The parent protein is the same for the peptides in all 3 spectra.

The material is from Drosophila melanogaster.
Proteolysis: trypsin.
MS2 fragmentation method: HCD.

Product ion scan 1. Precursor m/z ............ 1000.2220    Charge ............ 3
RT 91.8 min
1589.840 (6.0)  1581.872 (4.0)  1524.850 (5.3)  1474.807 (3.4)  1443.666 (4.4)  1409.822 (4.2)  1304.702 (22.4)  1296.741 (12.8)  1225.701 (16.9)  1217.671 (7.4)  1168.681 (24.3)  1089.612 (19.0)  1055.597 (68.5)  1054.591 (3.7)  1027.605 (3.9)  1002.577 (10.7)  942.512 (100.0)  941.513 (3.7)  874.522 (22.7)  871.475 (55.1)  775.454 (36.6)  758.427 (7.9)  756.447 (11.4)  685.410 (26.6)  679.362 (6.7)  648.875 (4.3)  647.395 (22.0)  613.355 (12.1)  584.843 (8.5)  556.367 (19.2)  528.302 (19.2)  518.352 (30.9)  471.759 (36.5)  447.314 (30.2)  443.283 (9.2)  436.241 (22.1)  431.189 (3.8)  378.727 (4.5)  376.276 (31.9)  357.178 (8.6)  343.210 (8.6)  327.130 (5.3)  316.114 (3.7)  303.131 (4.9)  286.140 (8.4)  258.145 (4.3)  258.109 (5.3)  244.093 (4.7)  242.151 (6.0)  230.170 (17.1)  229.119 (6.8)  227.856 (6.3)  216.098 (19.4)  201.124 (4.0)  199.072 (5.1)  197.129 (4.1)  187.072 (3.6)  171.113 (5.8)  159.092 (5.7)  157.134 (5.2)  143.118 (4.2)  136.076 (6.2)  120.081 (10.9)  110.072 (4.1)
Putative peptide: (+229.16)-NVLEADALLGAIDGISQSQVQEAAK(+229.16) - almost certain
Assignments:
1589.840 (6.0)(y13)  1581.872 (4.0)(b14)  1524.850 (5.3)(b13)  1474.807 (3.4)(y12)  1443.666 (4.4)(?)  1409.822 (4.2)(b12)  1304.702 (22.4)(y10)  1296.741 (12.8)(b11)  1225.701 (16.9)(b10)  1217.671 (7.4)(y9)  1168.681 (24.3)(b9)  1089.612 (19.0)(y8)  1055.597 (68.5)(b8)  1054.591 (3.7)(?)  1027.605 (3.9)(a8)  1002.577 (10.7)(y7)  942.512 (100.0)(b7)  941.513 (3.7)(?)  874.522 (22.7)(y6)  871.475 (55.1)(b6)  775.454 (36.6)(y5)  758.427 (7.9)(y5-NH3)  756.447 (11.4)(b5)  685.410 (26.6)(b4)  679.362 (6.7)(?)  648.875 (4.3)(?)  647.395 (22.0)(y4)  613.355 (12.1)(?)  584.843 (8.5)(?)  556.367 (19.2)(b3)  528.302 (19.2)(?)  518.352 (30.9)(y3)  471.759 (36.5)(?)  447.314 (30.2)(y2)  443.283 (9.2)(b2)  436.241 (22.1)(?)  431.189 (3.8)(int. SQSQ)  378.727 (4.5)(?)  376.276 (31.9)(y1)  357.178 (8.6)(int. VQE)  343.210 (8.6)(?)  327.130 (5.3)(?)  316.114 (3.7)(int. EAD)  303.131 (4.9)(int. SQS)  286.140 (8.4)(int. IDG)  258.145 (4.3)(int. GIS)  258.109 (5.3)(int. QE)  244.093 (4.7)(?)  242.151 (6.0)(int. LGA)  230.170 (17.1)(cleaved tag)  229.119 (6.8)(int. ID)  227.856 (6.3)(?)  216.098 (19.4)(int. SQ)  201.124 (4.0)(int. IS)  199.072 (5.1)(?)  197.129 (4.1)(?)  187.072 (3.6)(int. AD)  171.113 (5.8)(int. LG)  159.092 (5.7)(?)  157.134 (5.2)(?)  143.118 (4.2)(int. LG-CO)  136.076 (6.2)(?)  120.081 (10.9)(?)  110.072 (4.1)(?)

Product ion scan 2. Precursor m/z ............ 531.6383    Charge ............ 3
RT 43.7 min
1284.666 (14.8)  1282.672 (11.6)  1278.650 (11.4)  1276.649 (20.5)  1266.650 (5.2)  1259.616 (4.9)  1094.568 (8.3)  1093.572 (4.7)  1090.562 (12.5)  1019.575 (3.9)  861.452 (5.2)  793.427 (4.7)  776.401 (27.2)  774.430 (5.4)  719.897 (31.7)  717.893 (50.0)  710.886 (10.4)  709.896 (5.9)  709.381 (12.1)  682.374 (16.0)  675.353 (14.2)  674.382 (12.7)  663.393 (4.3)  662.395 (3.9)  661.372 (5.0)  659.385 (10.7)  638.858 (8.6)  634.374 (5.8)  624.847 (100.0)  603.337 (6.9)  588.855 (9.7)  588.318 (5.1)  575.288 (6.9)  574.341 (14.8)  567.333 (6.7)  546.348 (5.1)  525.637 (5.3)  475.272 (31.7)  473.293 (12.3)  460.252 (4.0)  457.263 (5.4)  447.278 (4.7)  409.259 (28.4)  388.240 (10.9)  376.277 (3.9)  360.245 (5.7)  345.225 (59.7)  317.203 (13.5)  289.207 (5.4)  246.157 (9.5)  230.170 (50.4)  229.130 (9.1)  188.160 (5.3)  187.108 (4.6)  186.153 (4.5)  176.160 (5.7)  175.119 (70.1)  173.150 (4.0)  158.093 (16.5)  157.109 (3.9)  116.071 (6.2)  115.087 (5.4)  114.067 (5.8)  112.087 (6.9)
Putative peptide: (+229.16)-SASVSDK(+229.16)DVAR - almost certain
Assignments:
1284.666 (14.8)(?)  1282.672 (11.6)(?)  1278.650 (11.4)(?)  1276.649 (20.5)(?)  1266.650 (5.2)(?)  1259.616 (4.9)(?)  1094.568 (8.3)(?)  1093.572 (4.7)(?)  1090.562 (12.5)(?)  1019.575 (3.9)(y7)  861.452 (5.2)(?)  793.427 (4.7)(?)  776.401 (27.2)(b6)  774.430 (5.4)(?)  719.897 (31.7)(?)  717.893 (50.0)(?)  710.886 (10.4)(?)  709.896 (5.9)(b10++)  709.381 (12.1)(?)  682.374 (16.0)(?)  675.353 (14.2)(int. SDK(+229.16)D)  674.382 (12.7)(b9++)  663.393 (4.3)(?)  662.395 (3.9)(?)  661.372 (5.0)(b5)  659.385 (10.7)(?)  638.858 (8.6)(y10++)  634.374 (5.8)(?)  624.847 (100.0)(b8++)  603.337 (6.9)(y9++)  588.855 (9.7)(?)  588.318 (5.1)(int. DK(+229.16)D)  575.288 (6.9)(?)  574.341 (14.8)(b4)  567.333 (6.7)(b7++)  546.348 (5.1)(a4)  525.637 (5.3)(p-H2O+++)  475.272 (31.7)(b3)  473.293 (12.3)(int. DK(+229.16))  460.252 (4.0)(y4)  457.263 (5.4)(b3-H2O)  447.278 (4.7)(a3)  409.259 (28.4)(y5++)  388.240 (10.9)(b2)  376.277 (3.9)(?)  360.245 (5.7)(a2)  345.225 (59.7)(y3)  317.203 (13.5)(b1)  289.207 (5.4)(a1)  246.157 (9.5)(y2)  230.170 (50.4)(cleaved tag)  229.130 (9.1)(y2-NH3)  188.160 (5.3)(?)  187.108 (4.6)(int. SV)  186.153 (4.5)(?)  176.160 (5.7)(?)  175.119 (70.1)(y1)  173.150 (4.0)(?)  158.093 (16.5)(y1-NH3)  157.109 (3.9)(y1-H2O)  116.071 (6.2)(?)  115.087 (5.4)(?)  114.067 (5.8)(?)  112.087 (6.9)(imm R-NH3)

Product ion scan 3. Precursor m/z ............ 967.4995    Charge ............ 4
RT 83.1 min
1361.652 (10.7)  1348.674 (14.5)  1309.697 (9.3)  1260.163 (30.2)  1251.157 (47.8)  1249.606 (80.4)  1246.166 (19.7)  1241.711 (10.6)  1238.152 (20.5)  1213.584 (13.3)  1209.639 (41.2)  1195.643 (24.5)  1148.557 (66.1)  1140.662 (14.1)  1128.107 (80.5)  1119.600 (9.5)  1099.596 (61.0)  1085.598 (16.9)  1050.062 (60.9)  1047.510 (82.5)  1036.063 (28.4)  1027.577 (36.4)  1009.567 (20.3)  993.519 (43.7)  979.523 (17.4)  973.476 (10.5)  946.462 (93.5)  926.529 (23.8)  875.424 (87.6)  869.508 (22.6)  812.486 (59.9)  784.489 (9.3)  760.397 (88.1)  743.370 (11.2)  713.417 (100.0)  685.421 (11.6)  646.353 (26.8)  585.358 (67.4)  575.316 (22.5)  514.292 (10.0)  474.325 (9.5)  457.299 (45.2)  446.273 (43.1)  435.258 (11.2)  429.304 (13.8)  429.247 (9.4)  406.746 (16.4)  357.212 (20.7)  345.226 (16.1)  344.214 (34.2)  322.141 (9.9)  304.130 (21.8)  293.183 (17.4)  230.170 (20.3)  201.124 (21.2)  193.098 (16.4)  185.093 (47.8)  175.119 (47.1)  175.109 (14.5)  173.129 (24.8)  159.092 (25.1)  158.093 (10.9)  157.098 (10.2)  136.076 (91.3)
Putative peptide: (+229.16)-NIQQVGGTLTTWGDRELVGYTVTTTADNAETGLR - almost certain
Assignments:
1361.652 (10.7)(?)  1348.674 (14.5)(y13)  1309.697 (9.3)(b22++)  1260.163 (30.2)(b21++)  1251.157 (47.8)(b21-H2O++)  1249.606 (80.4)(y12)  1246.166 (19.7)(?)  1241.711 (10.6)(b10)  1238.152 (20.5)(?)  1213.584 (13.3)(?)  1209.639 (41.2)(b20++)  1195.643 (24.5)(?)  1148.557 (66.1)(y11)  1140.662 (14.1)(b9)  1128.107 (80.5)(b19++)  1119.600 (9.5)(b19-NH3++)  1099.596 (61.0)(b18++)  1085.598 (16.9)(?)  1050.062 (60.9)(b17++)  1047.510 (82.5)(y10)  1036.063 (28.4)(?)  1027.577 (36.4)(b8)  1009.567 (20.3)(b8-H2O)  993.519 (43.7)(b16++)  979.523 (17.4)(?)  973.476 (10.5)(?)  946.462 (93.5)(y9)  926.529 (23.8)(b7)  875.424 (87.6)(y8)  869.508 (22.6)(b6)  812.486 (59.9)(b5)  784.489 (9.3)(a5)  760.397 (88.1)(y7)  743.370 (11.2)(y7-NH3)  713.417 (100.0)(b4)  685.421 (11.6)(a4)  646.353 (26.8)(y6)  585.358 (67.4)(b3)  575.316 (22.5)(y5)  514.292 (10.0)(?)  474.325 (9.5)(?)  457.299 (45.2)(b2)  446.273 (43.1)(y4)  435.258 (11.2)(?)  429.304 (13.8)(a2)  429.247 (9.4)(y4-NH3)  406.746 (16.4)(?)  357.212 (20.7)(?)  345.226 (16.1)(y3)  344.214 (34.2)(b1)  322.141 (9.9)(int. GYT)  304.130 (21.8)(int. GYT-H2O)  293.183 (17.4)(?)  230.170 (20.3)(cleaved tag)  201.124 (21.2)(int. TV)  193.098 (16.4)(?)  185.093 (47.8)(?)  175.119 (47.1)(y1)  175.109 (14.5)(?)  173.129 (24.8)(int. TV-CO)  159.092 (25.1)(imm W)  158.093 (10.9)(y1-NH3)  157.098 (10.2)(int. VG)  136.076 (91.3)(imm Y)

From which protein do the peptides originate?
AT02348p (UQCR-C2, Q9VV75).

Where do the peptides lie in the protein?
NIQQVGGTLTTWGDRELVGYTVTTTADNAETGLR (96-129), SASVSDKDVAR (349-359), NVLEADALLGAIDGISQSQVQEAAK (391-415).

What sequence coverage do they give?
70 of 440 residues, which is 16%.